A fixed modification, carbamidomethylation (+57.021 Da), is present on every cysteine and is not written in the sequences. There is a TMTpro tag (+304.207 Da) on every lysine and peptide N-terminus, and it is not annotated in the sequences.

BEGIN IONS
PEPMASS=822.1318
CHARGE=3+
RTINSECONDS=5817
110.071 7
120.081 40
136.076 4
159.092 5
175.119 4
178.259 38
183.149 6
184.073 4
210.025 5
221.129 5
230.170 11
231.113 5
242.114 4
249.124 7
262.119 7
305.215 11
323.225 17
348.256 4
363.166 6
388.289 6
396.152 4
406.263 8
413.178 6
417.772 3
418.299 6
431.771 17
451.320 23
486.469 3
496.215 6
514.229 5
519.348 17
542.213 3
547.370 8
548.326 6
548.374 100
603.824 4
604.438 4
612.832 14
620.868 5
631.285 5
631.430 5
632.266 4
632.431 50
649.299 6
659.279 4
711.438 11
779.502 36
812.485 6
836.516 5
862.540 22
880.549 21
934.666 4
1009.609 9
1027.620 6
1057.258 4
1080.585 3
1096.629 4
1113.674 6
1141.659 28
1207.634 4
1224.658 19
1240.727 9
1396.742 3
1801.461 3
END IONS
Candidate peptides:
#1 TLLFTFNVPGSGNTYPK - 0.99
Mods: only the fixed ones
Bonds covered: 12 of 16
Protein: PAT complex subunit CCDC47 (Ccdc47, Q9D024)
Residues: 358-374
Organism: Mus musculus
Observed mass: 2463.374 Da
Order not shown by the fragments: P9-N13
Fragment annotation:
451.320 → y1
548.374 → y2
711.438 → y3
812.485 → y4
1224.658 → y9
612.832 → y9(2+)
406.263 → b1
519.348 → b2
632.431 → b3
779.502 → b4
880.549 → b5
1027.620 → b6
1141.659 → b7
1240.727 → b8
1207.634 → y9-17
603.824 → y9-18(2+)
862.540 → b5-18
1009.609 → b6-18
604.438 → a3
221.129 → internal-FT-28
231.113 → internal-FT-18
242.114 → internal-PGS
249.124 → internal-FT
262.119 → internal-FN
363.166 → internal-TFN
413.178 → internal-PGSGN
514.229 → internal-PGSGNT
120.081 → imm F
136.076 → imm Y
305.215 → tag ion

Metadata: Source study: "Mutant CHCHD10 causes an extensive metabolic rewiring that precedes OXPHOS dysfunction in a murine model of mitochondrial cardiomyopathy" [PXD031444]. Species sampled: Mus musculus. Sample details: material: heart. Digestion: trypsin. Data were collected with HCD fragmentation on Orbitrap Fusion Lumos.